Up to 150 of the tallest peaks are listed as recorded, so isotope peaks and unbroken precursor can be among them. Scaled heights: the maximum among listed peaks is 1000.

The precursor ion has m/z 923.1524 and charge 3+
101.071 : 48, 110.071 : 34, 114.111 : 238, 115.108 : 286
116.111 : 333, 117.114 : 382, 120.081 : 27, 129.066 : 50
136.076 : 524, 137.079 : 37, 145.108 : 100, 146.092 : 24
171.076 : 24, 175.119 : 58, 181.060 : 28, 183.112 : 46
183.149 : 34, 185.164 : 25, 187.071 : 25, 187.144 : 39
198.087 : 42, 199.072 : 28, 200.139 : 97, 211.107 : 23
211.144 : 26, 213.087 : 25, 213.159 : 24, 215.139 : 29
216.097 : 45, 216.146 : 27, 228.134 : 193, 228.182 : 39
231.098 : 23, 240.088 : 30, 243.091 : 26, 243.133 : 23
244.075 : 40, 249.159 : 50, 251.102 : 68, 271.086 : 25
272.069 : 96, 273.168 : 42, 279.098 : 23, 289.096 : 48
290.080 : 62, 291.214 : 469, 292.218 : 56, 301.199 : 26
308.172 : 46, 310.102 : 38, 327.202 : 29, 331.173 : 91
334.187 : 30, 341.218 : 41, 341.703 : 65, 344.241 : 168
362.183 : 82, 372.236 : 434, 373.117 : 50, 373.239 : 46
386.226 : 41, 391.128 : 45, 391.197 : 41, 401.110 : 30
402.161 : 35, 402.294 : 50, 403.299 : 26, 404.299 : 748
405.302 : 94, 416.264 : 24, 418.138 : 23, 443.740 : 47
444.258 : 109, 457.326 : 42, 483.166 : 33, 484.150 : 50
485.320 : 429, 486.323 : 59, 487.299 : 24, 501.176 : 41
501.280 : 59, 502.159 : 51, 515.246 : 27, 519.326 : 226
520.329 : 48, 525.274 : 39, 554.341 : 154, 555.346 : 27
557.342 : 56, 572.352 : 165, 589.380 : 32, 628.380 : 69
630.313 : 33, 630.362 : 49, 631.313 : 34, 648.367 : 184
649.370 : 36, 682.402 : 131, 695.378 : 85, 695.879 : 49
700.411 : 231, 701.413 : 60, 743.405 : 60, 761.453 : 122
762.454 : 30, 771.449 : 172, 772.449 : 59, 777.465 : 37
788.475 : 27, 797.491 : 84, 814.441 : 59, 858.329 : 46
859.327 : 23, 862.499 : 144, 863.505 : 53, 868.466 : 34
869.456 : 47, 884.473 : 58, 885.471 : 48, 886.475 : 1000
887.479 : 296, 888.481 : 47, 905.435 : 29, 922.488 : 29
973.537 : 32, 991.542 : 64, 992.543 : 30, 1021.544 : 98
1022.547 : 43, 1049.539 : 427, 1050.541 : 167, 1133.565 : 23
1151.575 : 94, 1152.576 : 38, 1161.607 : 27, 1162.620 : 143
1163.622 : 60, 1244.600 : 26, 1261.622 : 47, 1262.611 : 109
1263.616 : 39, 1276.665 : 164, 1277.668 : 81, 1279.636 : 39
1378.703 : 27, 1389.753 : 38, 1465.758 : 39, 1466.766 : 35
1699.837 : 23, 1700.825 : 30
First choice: (itraq4)-AGVLSQADYLNLVQC(cam)ETLEDLK(itraq4)
Confidence in the match: 99%
Other contenders: n/a
Mods: an iTRAQ 4-plex tag on the N-terminus, carbamidomethylation on C15 and an iTRAQ 4-plex tag on K22
Theoretical neutral mass: 2766.4353 Da
Precursor mass error: +0.0 ppm
Cleavages seen: 21 of 21
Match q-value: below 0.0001
Protein: V-type proton ATPase subunit d 1 (Atp6v0d1, P51863)
Position in protein: 25-46
Organism: Mus musculus
Labelled peaks:
101.071,immonium Q
114.111,reporter
115.108,reporter
116.111,reporter
117.114,reporter
136.076,immonium Y
137.079,immonium Y iso1
145.108,cleaved tag
185.164,VL-CO internal
187.071,AD internal
187.144,TL-CO internal
198.087,SQ-H2O internal
200.139,LN-CO internal
213.087,ET-H2O internal
213.159,VL internal
215.139,TL internal
216.097,SQ internal
216.146,b1
228.134,LN internal
231.098,ET internal
243.133,LE internal
251.102,DY-CO internal
272.069,C(cam)E-H2O internal
273.168,b2
279.098,DY internal
289.096,QC(cam) internal
290.080,C(cam)E internal
291.214,y1
292.218,y1 iso1
327.202,NLV internal
341.218,LNL internal
344.241,a3
372.236,b3
373.117,C(cam)ET-H2O internal
373.239,b3 iso1
391.128,C(cam)ET internal
391.197,YLN internal
402.161,SQAD internal
404.299,y2
405.302,y2 iso1
418.138,QC(cam)E internal
457.326,a4
485.320,b4
486.323,b4 iso1
519.326,y3
520.329,y3 iso1
554.341,b5-H2O
555.346,b5-H2O iso1
572.352,b5
630.362,y4-H2O
631.313,y9-H2O 2+
648.367,y4
649.370,y4 iso1
682.402,b6-H2O
700.411,b6
701.413,b6 iso1
761.453,y5
762.454,y5 iso1
771.449,b7
772.449,b7 iso1
862.499,y6
863.505,y6 iso1
868.466,b8-H2O
869.456,b8-NH3
886.475,b8
887.479,b8 iso1
888.481,b8 iso2
973.537,y7-H2O
991.542,y7
992.543,y7 iso1
1021.544,a9
1022.547,a9 iso1
1049.539,b9
1050.541,b9 iso1
1133.565,y8-H2O
1151.575,y8
1152.576,y8 iso1
1162.620,b10
1163.622,b10 iso1
1261.622,y9-H2O
1262.611,y9-NH3
1263.616,y9-NH3 iso1
1276.665,b11
1277.668,b11 iso1
1279.636,y9
1378.703,y10
1389.753,b12

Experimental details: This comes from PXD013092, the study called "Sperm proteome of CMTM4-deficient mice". The sample under study is from Mus musculus. Digestion protease: trypsin. The instrument was Q Exactive.